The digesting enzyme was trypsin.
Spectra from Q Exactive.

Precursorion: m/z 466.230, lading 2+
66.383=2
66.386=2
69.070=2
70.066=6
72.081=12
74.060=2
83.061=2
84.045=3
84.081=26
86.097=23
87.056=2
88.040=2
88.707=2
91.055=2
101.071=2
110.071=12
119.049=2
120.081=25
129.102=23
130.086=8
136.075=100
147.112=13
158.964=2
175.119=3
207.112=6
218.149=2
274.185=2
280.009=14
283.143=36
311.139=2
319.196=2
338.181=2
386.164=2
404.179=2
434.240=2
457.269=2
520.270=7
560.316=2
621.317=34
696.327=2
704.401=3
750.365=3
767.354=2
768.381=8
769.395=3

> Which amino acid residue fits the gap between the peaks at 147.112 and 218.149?
Peak-to-peak difference 71.037; matches alanine (A), residue mass 71.037.

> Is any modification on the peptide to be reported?
No.

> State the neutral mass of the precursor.
930.445 Da, which is the difference m/z − 1.00728 multiplied by 2.

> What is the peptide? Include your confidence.
YFTSNTAK
Reliability: 99%

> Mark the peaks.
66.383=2 none
66.386=2 none
69.070=2 none
70.066=6 none
72.081=12 none
74.060=2 imm. T
83.061=2 none
84.045=3 none
84.081=26 imm. K-NH3
86.097=23 none
87.056=2 imm. N
88.040=2 none
88.707=2 none
91.055=2 none
101.071=2 none
110.071=12 none
119.049=2 none
120.081=25 imm. F
129.102=23 y1-H2O
130.086=8 y1-NH3
136.075=100 imm. Y
147.112=13 y1
158.964=2 none
175.119=3 none
207.112=6 none
218.149=2 y2
274.185=2 none
280.009=14 none
283.143=36 a2
311.139=2 b2
319.196=2 y3
338.181=2 none
386.164=2 none
404.179=2 int(TSNT)
434.240=2 none
457.269=2 none
520.270=7 y5
560.316=2 none
621.317=34 y6
696.327=2 none
704.401=3 none
750.365=3 none
767.354=2 none
768.381=8 y7
769.395=3 none